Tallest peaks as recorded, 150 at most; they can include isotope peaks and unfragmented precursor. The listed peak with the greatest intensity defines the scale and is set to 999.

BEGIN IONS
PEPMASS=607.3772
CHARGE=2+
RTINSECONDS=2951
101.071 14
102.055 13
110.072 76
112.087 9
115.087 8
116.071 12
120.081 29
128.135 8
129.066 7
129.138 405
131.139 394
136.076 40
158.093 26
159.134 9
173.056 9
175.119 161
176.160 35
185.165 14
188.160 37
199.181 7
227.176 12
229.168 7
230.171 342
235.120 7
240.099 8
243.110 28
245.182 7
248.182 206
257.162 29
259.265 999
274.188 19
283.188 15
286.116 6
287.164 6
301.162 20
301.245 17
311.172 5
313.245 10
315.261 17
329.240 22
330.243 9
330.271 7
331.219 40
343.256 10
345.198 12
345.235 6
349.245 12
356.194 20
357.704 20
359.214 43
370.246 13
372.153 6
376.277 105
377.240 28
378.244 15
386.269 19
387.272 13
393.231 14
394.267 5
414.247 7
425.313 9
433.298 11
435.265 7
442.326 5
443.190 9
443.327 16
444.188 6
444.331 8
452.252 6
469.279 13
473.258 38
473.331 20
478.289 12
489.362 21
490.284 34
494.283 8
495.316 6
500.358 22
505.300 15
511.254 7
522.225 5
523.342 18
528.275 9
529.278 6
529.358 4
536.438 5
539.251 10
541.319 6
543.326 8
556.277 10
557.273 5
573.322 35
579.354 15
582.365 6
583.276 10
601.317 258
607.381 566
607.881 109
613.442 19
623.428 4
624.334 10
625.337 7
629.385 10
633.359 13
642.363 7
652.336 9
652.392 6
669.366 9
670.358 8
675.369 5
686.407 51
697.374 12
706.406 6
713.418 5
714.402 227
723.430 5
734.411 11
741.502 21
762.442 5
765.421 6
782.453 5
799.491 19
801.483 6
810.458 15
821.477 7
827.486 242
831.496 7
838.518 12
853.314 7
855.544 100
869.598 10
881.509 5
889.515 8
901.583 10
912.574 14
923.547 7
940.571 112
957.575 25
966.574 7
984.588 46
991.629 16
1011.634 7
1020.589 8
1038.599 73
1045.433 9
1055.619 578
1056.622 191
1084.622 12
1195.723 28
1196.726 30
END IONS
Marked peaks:
  101.071 imm. Q
  102.055 imm. E
  112.087 imm. R-NH3
  128.135 reporter
  129.138 reporter
  131.139 reporter
  158.093 y1-NH3
  175.119 y1
  230.171 whole tag
  257.162 y2-NH3
  274.188 y2
  331.219 a1
  356.194 int NQI
  359.214 b1
  370.246 y3-NH3
  469.279 int NQIL
  473.258 b2
  500.358 y4
  573.322 a3
  601.317 b3
  607.381 p++
  607.881 p++ 13C
  613.442 y5
  686.407 a4
  697.374 b4-NH3
  714.402 b4
  741.502 y6
  799.491 a5
  810.458 b5-NH3
  827.486 b5
  838.518 y7-NH3
  855.544 y7
  912.574 a6
  923.547 b6-NH3
  940.571 b6
Best match: [+229.1629]-ENQILLVR
Confidence: very strong, 99%
Modifications: a TMT 6/10/11-plex tag on the N-terminus
Chemical formula: C51[13C]4H97N14[15N]O15
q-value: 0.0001
Taxon: Bacillus subtilis
Precursor neutral mass: 1212.740 Da
Stretches of unproven order: none

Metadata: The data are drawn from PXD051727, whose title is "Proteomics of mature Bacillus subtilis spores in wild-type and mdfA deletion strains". Species of origin: Bacillus subtilis PY79. Conditions of this sample: strain: PY79; material: mature spores; extract: high pH reversed-phase peptide fraction; fraction: 4. The peptides result from digestion with trypsin. The peptides were measured on Orbitrap Fusion.